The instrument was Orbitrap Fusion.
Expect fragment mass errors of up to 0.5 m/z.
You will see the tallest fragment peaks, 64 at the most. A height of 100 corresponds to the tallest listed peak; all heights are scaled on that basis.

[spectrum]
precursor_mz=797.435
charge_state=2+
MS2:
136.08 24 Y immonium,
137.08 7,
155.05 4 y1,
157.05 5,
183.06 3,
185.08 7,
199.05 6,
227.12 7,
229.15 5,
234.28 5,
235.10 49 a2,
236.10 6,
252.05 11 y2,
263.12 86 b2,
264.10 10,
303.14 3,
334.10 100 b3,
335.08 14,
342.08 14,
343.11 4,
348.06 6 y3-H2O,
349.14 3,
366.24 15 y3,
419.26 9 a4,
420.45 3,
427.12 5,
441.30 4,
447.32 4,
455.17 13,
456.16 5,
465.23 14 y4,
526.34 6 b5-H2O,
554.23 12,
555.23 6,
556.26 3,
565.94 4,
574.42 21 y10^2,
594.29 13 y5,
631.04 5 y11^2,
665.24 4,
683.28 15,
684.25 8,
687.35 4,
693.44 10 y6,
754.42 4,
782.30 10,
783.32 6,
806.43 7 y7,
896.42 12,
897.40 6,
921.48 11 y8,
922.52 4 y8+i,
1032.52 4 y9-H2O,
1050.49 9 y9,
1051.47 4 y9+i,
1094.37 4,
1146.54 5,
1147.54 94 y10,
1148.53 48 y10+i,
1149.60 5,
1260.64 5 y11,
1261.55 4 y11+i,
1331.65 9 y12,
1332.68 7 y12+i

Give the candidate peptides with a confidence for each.
VYALPEDLVEVNPK[Label:13C(6)15N(2)]
P(correct): 0.99

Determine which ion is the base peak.
The peak at m/z 334.10 is the ion b3, which here means the first 3 residues (VYA), charge 1+.

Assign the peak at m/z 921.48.
You are looking at y8 at m/z 921.48, which corresponds to the last 8 residues (DLVEVNPK), charge 1+.